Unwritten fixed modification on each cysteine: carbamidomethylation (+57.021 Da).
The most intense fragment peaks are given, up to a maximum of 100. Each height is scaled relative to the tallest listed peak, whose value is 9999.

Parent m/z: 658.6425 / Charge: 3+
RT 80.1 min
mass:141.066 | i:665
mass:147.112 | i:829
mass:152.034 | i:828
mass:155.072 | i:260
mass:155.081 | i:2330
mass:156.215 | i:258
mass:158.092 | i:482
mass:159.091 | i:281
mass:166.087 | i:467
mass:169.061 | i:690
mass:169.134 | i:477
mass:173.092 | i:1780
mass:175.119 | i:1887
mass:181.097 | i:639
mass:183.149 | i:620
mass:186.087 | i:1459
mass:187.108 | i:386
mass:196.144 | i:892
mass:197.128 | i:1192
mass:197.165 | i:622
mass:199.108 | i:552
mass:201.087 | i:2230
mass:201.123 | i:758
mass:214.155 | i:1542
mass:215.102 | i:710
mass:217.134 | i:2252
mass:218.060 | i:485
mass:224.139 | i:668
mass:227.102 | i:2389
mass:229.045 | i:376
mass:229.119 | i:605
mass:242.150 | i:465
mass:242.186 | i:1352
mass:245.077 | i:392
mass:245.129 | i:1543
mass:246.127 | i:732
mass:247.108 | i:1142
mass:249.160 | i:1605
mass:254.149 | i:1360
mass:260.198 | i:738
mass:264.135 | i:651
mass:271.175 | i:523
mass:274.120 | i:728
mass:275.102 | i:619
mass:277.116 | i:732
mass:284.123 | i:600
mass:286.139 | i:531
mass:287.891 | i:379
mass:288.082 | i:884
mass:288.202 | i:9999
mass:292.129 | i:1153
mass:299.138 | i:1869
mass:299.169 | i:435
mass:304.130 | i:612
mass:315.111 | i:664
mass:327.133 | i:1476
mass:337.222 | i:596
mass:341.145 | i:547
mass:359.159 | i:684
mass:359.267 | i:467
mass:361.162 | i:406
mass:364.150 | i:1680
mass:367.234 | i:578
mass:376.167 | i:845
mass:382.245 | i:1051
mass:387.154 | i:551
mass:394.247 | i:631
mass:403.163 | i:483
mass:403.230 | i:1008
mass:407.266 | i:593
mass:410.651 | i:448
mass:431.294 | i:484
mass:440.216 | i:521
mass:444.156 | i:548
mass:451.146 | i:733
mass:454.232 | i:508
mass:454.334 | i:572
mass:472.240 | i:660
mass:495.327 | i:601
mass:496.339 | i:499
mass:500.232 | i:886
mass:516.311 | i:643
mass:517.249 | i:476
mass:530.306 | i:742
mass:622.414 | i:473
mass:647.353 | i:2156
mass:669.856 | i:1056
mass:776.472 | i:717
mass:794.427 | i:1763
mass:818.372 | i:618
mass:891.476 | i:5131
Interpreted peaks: 175.119 y1 +R, 288.202 y2 +I, 403.230 y3 +D, 516.311 y4 +I, 647.353 y5 +M, 794.427 y6 +F, 891.476 y7 +P, 201.087 b2 +AE, 364.150 b3 +Y, 158.092 y1-NH3, 271.175 y2-NH3, 173.092 a2, 284.123 internal GPE, 315.111 internal CGP, 376.167 internal PFM, 440.216 internal YYI, 444.156 internal CGPE
Suggested sequence: AEYYICGPEPFMIDIR
Probability correct: 99%
Mods: only the fixed ones; Formula: C90H132N20O26S2; Mass error: -0.3 ppm; Explained intensity: 36%; Bonds covered: 9 of 15; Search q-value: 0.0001; Taxon: Madurella mycetomatis

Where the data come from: organism=Madurella mycetomatis. The digesting enzyme was trypsin. Fragmentation: HCD; instrument: Q Exactive.